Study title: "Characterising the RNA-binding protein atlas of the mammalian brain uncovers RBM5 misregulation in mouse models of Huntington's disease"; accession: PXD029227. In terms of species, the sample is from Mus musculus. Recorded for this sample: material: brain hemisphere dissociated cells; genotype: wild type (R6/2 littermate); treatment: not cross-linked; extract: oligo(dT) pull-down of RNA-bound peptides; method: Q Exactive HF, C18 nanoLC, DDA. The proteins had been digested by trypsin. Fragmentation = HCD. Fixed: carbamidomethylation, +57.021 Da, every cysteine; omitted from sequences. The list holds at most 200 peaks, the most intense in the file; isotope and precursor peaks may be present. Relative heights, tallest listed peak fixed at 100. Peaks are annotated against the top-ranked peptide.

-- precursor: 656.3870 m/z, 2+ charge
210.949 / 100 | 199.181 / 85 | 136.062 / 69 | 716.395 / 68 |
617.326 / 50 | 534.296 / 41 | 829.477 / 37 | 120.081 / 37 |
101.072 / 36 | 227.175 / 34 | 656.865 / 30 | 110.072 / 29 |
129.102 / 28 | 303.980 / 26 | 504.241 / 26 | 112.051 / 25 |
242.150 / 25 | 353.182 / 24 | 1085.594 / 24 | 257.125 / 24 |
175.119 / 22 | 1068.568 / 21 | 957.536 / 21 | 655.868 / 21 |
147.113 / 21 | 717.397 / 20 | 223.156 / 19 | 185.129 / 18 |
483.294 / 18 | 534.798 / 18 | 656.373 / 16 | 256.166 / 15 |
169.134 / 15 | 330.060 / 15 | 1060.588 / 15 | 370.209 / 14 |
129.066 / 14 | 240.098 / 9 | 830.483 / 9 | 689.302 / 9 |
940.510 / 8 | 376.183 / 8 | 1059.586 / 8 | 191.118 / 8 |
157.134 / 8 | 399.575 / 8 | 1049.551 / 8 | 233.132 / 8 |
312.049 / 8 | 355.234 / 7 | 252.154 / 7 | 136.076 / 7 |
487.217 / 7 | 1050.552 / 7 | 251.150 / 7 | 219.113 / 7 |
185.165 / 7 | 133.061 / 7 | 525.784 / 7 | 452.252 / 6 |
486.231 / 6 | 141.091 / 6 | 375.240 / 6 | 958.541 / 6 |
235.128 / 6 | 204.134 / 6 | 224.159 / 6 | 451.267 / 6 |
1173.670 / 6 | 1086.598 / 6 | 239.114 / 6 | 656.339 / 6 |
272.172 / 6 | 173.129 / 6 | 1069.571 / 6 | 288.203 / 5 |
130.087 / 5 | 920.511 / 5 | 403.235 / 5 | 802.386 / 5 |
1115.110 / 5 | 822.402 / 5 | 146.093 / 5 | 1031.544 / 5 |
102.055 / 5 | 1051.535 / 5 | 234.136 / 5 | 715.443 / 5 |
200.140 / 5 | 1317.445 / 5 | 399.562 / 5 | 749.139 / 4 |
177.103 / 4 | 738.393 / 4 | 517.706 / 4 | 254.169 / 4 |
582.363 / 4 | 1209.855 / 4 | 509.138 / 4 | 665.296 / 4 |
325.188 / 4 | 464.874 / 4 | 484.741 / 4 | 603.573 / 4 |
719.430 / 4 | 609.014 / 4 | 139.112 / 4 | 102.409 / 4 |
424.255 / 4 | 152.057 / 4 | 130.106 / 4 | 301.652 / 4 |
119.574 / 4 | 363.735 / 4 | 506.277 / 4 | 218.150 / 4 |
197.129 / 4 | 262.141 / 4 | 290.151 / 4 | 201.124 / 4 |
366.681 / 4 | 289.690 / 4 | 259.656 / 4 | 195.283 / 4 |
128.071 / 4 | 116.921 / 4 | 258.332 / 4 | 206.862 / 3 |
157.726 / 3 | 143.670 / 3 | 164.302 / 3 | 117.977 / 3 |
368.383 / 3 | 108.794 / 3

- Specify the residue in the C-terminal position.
  The residue is lysine (K).

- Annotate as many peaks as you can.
  147.113 -> y1+ +K | 262.141 -> y2+ +D | 376.183 -> y3+ +N | 504.241 -> y4+ +Q | 617.326 -> y5+ +I | 716.395 -> y6+ +V | 829.477 -> y7+ +I | 957.536 -> y8+ +Q | 1085.594 -> y9+ +Q | 227.175 -> b2+ +II | 355.234 -> b3+ +Q | 483.294 -> b4+ +Q | 129.102 -> y1-H2O+ | 130.087 -> y1-NH3+ | 486.231 -> y4-H2O+ | 487.217 -> y4-NH3+ | 940.510 -> y8-NH3+ | 1068.568 -> y9-NH3+ | 534.296 -> y9-H2O++ | 199.181 -> a2+ | 370.209 -> int. IQQ | 101.072 -> Imm-Q | 130.106 -> y1-H2O+ M+1 | 534.798 -> y9-H2O++ M+1 | 717.397 -> y6+ M+1 | 830.483 -> y7+ M+1 | 958.541 -> y8+ M+1 | 1069.571 -> y9-NH3+ M+1 | 1086.598 -> y9+ M+1

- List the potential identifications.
  - IIQQIVIQNDK - 0.99

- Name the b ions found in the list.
  b2, b3 and b4.

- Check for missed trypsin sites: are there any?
  Missed sites: 0.